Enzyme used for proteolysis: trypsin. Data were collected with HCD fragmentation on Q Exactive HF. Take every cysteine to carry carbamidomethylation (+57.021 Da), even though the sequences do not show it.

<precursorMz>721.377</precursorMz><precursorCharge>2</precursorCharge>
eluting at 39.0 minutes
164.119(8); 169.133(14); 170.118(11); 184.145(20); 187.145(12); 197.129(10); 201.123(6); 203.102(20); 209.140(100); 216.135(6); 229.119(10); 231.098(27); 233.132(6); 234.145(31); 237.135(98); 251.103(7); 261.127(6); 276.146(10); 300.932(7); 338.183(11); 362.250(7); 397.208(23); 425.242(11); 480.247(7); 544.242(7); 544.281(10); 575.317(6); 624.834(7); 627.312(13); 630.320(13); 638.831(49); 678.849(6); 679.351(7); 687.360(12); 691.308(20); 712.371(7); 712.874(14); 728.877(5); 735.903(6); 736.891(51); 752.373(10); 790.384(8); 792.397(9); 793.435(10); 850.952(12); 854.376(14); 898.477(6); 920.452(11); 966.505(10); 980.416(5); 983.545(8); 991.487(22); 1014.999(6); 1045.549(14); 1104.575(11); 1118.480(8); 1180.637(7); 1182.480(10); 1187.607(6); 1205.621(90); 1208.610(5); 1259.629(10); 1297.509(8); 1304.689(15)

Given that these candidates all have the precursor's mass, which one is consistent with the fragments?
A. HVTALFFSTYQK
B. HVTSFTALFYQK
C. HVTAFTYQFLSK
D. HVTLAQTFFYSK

The peptide is HVTLAQTFFYSK (D).

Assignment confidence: 99%
Assigned peaks:
m/z 201.12: internal VT
m/z 209.14: a(2)
m/z 216.14: y(2)-H2O
m/z 234.15: y(2)
m/z 237.14: b(2)
m/z 251.10: internal YS
m/z 338.18: b(3)
m/z 397.21: y(3)
m/z 544.28: y(4)
m/z 712.37: precursor-H2O(2+)
m/z 792.40: y(6)
m/z 898.48: b(8)
m/z 920.45: y(7)
m/z 991.49: y(8)
m/z 1045.55: b(9)
m/z 1104.58: y(9)
m/z 1187.61: y(10)-H2O
m/z 1205.62: y(10)
m/z 1208.61: b(10)
m/z 1304.69: y(11)